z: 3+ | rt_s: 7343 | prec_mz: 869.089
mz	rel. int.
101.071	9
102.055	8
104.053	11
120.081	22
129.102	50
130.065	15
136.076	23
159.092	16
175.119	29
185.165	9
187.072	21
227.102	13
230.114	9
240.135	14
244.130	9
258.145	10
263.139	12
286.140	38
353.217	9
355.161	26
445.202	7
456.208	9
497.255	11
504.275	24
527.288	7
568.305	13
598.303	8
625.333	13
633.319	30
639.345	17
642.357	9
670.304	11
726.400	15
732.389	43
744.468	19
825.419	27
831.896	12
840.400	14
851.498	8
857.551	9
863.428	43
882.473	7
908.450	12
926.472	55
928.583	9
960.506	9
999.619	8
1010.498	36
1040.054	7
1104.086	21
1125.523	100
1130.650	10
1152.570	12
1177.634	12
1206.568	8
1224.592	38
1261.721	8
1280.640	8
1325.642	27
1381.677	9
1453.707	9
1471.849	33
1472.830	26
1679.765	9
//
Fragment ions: 101.071 imm Q | 102.055 imm E | 104.053 imm M | 120.081 imm F | 159.092 imm W | 175.119 y1 | 227.102 PE internal | 230.114 QT internal | 240.135 b5-H2O(2+) | 244.130 y4-NH3(2+) | 258.145 EK internal | 355.161 PEQ internal | 456.208 TPEQ internal | 504.275 y4 | 568.305 b6 | 633.319 y5 | 639.345 b7 | 670.304 PEQTVD internal | 732.389 y6 | 825.419 b8 | 831.896 y14-NH3(2+) | 840.400 y14(2+) | 863.428 y7 | 926.472 b9 | 1010.498 y8 | 1125.523 y9 | 1152.570 b11 | 1206.568 y10-H2O | 1224.592 y10 | 1280.640 b12 | 1325.642 y11 | 1381.677 b13 | 1453.707 y12
Proposed sequence: AEKPAAAWTPEQTVDFMVESLER, 0.99
Molecular formula: C115H177N29O38S | Share of listed intensity explained: 61% | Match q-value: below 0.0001 | Residues the ladder does not order: A1-A6, P10-E11, S20-E22

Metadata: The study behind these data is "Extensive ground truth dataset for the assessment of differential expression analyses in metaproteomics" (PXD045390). Proteolytic enzyme: trypsin. The fragmentation method was HCD, and the measurements were made on Orbitrap Exploris 480.